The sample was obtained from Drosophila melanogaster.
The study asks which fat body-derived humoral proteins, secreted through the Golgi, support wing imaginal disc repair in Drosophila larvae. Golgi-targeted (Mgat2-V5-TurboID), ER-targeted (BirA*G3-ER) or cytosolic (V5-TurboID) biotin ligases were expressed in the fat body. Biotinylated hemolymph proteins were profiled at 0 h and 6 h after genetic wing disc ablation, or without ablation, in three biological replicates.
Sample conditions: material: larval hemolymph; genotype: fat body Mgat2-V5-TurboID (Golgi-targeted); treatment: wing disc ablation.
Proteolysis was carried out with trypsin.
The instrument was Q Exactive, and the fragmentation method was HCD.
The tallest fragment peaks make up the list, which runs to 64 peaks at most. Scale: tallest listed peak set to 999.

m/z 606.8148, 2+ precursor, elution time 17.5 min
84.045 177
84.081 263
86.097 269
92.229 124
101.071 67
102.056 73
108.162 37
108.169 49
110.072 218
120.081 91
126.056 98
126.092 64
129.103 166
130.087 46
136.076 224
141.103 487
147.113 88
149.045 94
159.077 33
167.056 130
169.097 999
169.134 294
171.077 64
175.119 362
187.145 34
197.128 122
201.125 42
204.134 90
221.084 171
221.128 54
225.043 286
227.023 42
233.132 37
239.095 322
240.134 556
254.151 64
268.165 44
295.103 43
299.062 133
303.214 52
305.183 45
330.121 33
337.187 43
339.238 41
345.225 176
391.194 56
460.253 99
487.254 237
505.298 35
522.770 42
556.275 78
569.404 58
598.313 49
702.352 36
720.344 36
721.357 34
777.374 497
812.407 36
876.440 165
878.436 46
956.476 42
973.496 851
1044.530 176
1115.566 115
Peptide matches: {"PAAPVGLSETDR": "99%"}
Mods: none
Monoisotopic mass: 1211.6146 Da
Mass error: +0.4 ppm
Intensity explained: 59%
Backbone bonds with an ion: 7 of 11
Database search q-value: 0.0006
Protein match: LD34147p (Dmel\CG5080, Q7K3E2)
Species: Drosophila melanogaster
Measured neutral mass: 1211.615 Da
Order taken from the database: G6-E9, T10-D11
Fragment annotation: 175.119 y1, 391.194 y3, 777.374 y7, 876.440 y8, 973.496 y9, 487.254 y9 2+, 1044.530 y10, 522.770 y10 2+, 1115.566 y11, 169.097 b2, 240.134 b3, 337.187 b4, 956.476 y9-NH3, 141.103 a2, 169.134 int(PV-CO), 197.128 int(PV), 201.125 int(LS), 254.151 int(PVG), 268.165 int(APV), 84.045 immonium E-H2O, 86.097 immonium L/I, 102.056 immonium E